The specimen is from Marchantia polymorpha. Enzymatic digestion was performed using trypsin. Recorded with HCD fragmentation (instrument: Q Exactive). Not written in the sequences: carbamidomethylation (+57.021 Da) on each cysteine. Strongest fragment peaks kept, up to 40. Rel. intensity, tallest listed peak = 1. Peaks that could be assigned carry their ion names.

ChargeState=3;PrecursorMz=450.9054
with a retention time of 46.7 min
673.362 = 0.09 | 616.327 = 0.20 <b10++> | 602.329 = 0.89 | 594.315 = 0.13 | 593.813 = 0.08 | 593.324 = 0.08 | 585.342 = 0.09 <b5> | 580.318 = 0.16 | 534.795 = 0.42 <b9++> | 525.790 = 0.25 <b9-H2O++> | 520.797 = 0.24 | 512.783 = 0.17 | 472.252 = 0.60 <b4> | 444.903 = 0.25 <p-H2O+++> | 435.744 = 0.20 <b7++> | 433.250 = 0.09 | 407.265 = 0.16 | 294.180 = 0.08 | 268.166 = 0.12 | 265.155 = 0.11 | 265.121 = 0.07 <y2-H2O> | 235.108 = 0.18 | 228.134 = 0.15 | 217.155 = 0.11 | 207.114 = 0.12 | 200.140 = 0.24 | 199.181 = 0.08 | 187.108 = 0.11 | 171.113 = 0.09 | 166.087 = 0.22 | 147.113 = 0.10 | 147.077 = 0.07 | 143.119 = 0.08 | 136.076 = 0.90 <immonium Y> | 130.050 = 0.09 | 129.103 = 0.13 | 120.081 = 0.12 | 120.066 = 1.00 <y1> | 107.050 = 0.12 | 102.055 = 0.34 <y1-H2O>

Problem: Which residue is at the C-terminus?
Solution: T, that is, threonine.

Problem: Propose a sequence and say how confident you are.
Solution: RSLDIERPTYT, 0.99

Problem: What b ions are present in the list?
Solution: b4, b5, b7, b9 and b10.